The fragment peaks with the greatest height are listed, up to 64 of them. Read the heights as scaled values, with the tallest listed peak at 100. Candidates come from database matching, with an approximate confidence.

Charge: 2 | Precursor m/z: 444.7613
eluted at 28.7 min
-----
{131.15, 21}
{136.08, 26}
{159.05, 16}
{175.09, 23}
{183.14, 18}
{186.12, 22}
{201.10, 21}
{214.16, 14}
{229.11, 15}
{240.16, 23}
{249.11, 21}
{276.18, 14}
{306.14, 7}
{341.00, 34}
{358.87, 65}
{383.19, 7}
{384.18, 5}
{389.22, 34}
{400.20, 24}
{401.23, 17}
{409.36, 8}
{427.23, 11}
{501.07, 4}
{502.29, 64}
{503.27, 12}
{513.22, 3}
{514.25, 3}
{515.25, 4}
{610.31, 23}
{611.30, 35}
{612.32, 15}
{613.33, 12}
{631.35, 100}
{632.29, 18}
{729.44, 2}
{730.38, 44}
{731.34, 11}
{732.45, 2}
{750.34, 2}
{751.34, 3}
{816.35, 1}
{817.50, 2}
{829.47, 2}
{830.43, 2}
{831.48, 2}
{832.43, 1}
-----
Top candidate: GTVELLTR - 0.99
Elemental formula: C38H69N11O13
Calculated mass: 887.5076 Da
Mass error: +0.5 ppm
Share of listed intensity explained: 47%
Observed mass: 887.508 Da
Termini: one end was not made by the enzyme
Assignments:
-----
{131.15, 21} [a2]
{136.08, 26} [unknown]
{159.05, 16} [b2]
{175.09, 23} [y1]
{183.14, 18} [unknown]
{186.12, 22} [unknown]
{201.10, 21} [unknown]
{214.16, 14} [unknown]
{229.11, 15} [unknown]
{240.16, 23} [b3-H2O]
{249.11, 21} [unknown]
{276.18, 14} [y2]
{306.14, 7} [unknown]
{341.00, 34} [unknown]
{358.87, 65} [unknown]
{383.19, 7} [unknown]
{384.18, 5} [unknown]
{389.22, 34} [y3]
{400.20, 24} [unknown]
{401.23, 17} [unknown]
{409.36, 8} [unknown]
{427.23, 11} [unknown]
{501.07, 4} [unknown]
{502.29, 64} [y4]
{503.27, 12} [y4 isotope]
{513.22, 3} [unknown]
{514.25, 3} [unknown]
{515.25, 4} [unknown]
{610.31, 23} [unknown]
{611.30, 35} [unknown]
{612.32, 15} [unknown]
{613.33, 12} [unknown]
{631.35, 100} [y5]
{632.29, 18} [y5 isotope]
{729.44, 2} [unknown]
{730.38, 44} [y6]
{731.34, 11} [y6 isotope]
{732.45, 2} [unknown]
{750.34, 2} [unknown]
{751.34, 3} [unknown]
{816.35, 1} [unknown]
{817.50, 2} [unknown]
{829.47, 2} [unknown]
{830.43, 2} [unknown]
{831.48, 2} [y7]
{832.43, 1} [y7 isotope]
-----

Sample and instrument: The enzyme used for digestion was trypsin. Measured on Orbitrap Fusion (HCD). Expect fragment mass errors of up to 0.5 m/z.